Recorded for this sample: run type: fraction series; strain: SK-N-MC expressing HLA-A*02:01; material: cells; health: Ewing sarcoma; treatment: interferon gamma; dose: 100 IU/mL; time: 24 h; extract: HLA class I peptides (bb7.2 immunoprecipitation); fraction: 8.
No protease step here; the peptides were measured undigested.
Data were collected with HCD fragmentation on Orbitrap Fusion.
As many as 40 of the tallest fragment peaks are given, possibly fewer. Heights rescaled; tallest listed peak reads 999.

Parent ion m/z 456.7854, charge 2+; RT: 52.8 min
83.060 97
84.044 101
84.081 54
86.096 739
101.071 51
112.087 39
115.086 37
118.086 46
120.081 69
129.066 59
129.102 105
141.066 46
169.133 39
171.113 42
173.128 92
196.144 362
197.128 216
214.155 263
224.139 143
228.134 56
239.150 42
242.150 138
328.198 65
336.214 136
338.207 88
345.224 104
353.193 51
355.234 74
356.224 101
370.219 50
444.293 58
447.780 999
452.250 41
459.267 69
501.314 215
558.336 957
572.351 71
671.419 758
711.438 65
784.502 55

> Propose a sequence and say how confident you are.
QLLGGVRAV, 0.99

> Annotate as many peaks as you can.
y1: 118.086
y3: 345.224
y4: 444.293
y5: 501.314
y6: 558.336
y7: 671.419
y7(2+): 336.214
y8: 784.502
b2: 242.150
b3: 355.234
y2-18: 171.113
y3-17: 328.198
b2-18: 224.139
b3-17: 338.207
b5-17: 452.250
a1: 101.071
a2: 214.155
parent-18(2+): 447.780
int. LGG: 228.134
int. GGVR: 370.219
imm. Q-17: 84.044
imm. L/I: 86.096
imm. R-17: 112.087

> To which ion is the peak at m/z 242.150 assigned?
It is b2 at m/z 242.150: the first 2 residues (QL), charge 1+.

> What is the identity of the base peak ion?
The m/z 447.780 peak is parent-18(2+), meaning the whole peptide after loss of water.